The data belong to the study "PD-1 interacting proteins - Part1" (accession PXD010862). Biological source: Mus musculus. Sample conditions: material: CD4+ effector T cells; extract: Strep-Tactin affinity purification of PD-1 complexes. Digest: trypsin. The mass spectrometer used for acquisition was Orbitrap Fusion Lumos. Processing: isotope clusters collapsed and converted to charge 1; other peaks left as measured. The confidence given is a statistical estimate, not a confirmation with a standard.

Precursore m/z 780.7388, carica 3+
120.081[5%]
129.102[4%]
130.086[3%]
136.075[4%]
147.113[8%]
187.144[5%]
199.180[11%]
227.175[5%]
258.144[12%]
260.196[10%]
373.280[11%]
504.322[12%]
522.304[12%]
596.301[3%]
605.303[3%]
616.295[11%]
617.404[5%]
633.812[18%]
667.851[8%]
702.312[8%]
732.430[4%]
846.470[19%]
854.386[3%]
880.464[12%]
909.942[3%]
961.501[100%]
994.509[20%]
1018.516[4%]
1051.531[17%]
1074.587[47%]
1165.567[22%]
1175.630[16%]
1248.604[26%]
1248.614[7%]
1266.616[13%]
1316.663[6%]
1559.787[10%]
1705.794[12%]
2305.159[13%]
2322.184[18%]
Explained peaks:
120.081 → imm. F
129.102 → y1-H2O
130.086 → y1-NH3
147.113 → y1
187.144 → y3++
199.180 → a2
227.175 → b2
260.196 → y2
373.280 → y3
504.322 → y4
522.304 → b4
617.404 → y5
633.812 → b11++
732.430 → y6
846.470 → y7
880.464 → b7
961.501 → y8
994.509 → b8
1051.531 → b9
1074.587 → y9
1165.567 → b10
1175.630 → y10
1248.614 → b11-H2O
1266.616 → b11
1705.794 → b15-H2O
Match: IITH[Carbamidomethyl]PNFNGNTLDNDIMLIK (0.70)
Precursor neutral mass: 2339.195 Da